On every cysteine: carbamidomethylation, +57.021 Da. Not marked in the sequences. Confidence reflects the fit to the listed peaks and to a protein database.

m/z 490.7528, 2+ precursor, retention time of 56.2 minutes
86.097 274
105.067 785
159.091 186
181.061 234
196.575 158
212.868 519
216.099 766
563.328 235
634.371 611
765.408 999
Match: SQMAAGFLR
Posterior probability: 90%
Modifications: none
Formula: C42H69N13O12S
Precursor error: +0.1 ppm
Bonds covered: 3 of 8
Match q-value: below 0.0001
Observed mass: 979.491 Da
Peak assignments:
- immonium L/I, 86.097
- b2, 216.099
- y5, 563.328
- y6, 634.371
- y7, 765.408

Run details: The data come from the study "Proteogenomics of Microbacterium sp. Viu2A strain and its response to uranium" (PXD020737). The biological material was derived from Microbacterium sp. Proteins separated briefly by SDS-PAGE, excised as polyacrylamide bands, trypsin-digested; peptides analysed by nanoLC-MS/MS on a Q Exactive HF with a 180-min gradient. Conditions of this sample: strain: Viu2A. Protease: trypsin. The instrument in this experiment was Q Exactive HF.